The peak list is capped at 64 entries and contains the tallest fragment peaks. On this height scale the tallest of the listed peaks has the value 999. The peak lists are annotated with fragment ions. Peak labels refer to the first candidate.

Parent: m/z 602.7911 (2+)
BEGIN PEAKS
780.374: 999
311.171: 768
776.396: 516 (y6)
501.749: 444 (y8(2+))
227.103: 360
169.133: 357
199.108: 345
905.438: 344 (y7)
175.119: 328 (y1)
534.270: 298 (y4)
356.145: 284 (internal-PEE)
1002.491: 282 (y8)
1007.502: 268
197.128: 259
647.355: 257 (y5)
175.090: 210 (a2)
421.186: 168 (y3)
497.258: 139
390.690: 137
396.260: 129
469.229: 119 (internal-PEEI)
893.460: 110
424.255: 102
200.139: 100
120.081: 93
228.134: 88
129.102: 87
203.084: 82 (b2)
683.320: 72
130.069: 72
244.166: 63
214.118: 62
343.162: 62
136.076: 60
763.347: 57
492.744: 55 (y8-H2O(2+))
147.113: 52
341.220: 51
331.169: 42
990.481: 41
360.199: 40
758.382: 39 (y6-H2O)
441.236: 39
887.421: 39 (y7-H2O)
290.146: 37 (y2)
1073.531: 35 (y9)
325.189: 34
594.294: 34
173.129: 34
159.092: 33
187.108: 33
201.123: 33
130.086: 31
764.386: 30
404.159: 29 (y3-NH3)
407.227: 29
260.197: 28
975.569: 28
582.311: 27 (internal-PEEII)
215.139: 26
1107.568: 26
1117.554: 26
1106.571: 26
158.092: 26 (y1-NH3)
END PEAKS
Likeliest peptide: MAPEEIIMDR (very high)
Molecular formula: C50H85N13O17S2
Precursor mass error: +4.0 ppm
Intensity explained: 40%
Protein's organism: Homo sapiens

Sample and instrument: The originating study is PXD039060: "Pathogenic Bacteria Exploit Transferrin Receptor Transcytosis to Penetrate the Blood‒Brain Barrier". Derived from Homo sapiens. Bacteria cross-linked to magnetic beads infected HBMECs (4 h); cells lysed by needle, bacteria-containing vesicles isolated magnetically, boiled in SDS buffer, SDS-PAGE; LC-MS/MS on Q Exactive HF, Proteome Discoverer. Recorded for this sample: strain: HBMEC (human brain microvascular endothelial cells). The sample was digested using trypsin. MS instrument: Q Exactive HF | fragmentation: HCD.